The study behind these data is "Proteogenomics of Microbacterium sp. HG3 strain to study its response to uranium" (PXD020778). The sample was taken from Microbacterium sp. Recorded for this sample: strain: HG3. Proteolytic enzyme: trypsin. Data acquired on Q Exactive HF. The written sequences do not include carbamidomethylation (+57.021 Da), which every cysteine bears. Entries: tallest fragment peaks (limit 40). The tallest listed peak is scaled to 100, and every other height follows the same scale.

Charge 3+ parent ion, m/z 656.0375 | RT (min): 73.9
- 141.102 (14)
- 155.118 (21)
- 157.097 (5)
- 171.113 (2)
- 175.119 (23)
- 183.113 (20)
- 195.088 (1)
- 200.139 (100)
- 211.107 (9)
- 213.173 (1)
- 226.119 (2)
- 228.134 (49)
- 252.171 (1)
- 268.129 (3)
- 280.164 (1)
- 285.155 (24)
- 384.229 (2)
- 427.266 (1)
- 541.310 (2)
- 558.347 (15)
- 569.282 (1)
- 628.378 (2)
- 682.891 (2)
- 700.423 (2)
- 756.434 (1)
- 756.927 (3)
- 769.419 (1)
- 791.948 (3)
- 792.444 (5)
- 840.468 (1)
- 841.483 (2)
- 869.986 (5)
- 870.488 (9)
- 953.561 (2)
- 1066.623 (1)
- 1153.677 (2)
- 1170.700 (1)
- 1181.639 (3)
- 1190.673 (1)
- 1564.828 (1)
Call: NIGVAFGHSLLALDNLRR
Estimated probability: 0.90
Not ruled out: nothing close
Chemical formula: C87H144N28O24; Calculated mass: 1965.0908 Da; Precursor mass error: -0.1 ppm; Backbone bonds with an ion: 8 of 17; Neutral mass: 1965.091 Da; Order not fixed by the main ion series: N1-I2, G7-H8, S9-D14, N15-R17
What each peak is: 157.097 [int. GV], 171.113 [int. IG], 175.119 [y_1], 195.088 [int. GH], 200.139 [a_2], 211.107 [b_2-NH3], 228.134 [b_2], 268.129 [b_3-NH3], 285.155 [b_3], 384.229 [b_4], 558.347 [y_4], 682.891 [y_12^2], 756.434 [y_13^2], 769.419 [y_6-NH3], 791.948 [y_14^2], 792.444 [y_14^2 iso1], 840.468 [y_7-NH3], 841.483 [y_15^2], 869.986 [y_16^2], 870.488 [y_16^2 iso1], 953.561 [y_8-NH3], 1066.623 [y_9-NH3], 1153.677 [y_10-NH3], 1170.700 [y_10]